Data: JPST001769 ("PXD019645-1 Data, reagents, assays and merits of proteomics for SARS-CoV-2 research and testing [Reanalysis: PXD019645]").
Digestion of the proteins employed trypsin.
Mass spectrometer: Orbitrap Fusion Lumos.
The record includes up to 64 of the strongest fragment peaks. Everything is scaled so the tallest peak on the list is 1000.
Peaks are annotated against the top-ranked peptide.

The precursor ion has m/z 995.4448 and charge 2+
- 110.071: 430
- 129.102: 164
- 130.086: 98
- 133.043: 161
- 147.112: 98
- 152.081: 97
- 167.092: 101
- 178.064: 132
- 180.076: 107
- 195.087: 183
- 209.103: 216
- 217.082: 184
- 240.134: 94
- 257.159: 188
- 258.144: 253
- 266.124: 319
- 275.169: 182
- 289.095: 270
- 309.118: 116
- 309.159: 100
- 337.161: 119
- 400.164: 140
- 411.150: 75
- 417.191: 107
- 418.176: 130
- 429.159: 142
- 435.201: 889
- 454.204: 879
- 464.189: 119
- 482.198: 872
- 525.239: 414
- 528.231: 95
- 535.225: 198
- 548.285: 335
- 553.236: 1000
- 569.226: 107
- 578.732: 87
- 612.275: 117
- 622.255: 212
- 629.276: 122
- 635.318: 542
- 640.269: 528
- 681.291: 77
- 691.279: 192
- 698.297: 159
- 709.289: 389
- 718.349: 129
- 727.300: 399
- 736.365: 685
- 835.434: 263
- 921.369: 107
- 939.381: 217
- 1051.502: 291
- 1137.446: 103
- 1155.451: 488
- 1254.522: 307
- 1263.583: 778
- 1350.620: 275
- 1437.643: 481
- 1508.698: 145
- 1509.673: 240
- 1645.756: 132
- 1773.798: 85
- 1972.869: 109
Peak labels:
147.112  y1
275.169  y2
435.201  y3
548.285  y4
635.318  y5
736.365  y6
835.434  y7
1051.502  y9
1263.583  y11
1350.620  y12
1437.643  y13
1508.698  y14
1645.756  y15
1773.798  y17
217.082  b2
482.198  b5
553.236  b6
640.269  b7
727.300  b8
939.381  b10
1155.451  b12
1254.522  b13
129.102  y1-H2O
130.086  y1-NH3
257.159  y2-H2O
258.144  y2-NH3
417.191  y3-H2O
418.176  y3-NH3
718.349  y6-H2O
464.189  b5-H2O
535.225  b6-H2O
622.255  b7-H2O
709.289  b8-H2O
921.369  b10-H2O
1137.446  b12-H2O
569.226  b12-H2O++
454.204  a5
525.239  a6
612.275  a7
167.092  internal GH-CO
195.087  internal GH
209.103  internal HA
266.124  internal AGH
289.095  internal C[Carbamidomethyl]Q
337.161  internal AGHA
429.159  internal PDSE
528.231  internal PDSEV
629.276  internal PDSEVT
110.071  imm(H)
133.043  imm(C(cam))
Leading candidate: SEAGHASSPDSEVTSLC[Carbamidomethyl]QK
Probability: 0.99
Runners-up: none found
Modified residues: carbamidomethylation on C17; Molecular formula: C79H128N24O34S; Error: +0.3 ppm; Share of listed intensity explained: 90%; Cleavages seen: 14 of 18; Residues whose order the peaks leave open: S1-E2, A3-G4, P9-D10, S11-E12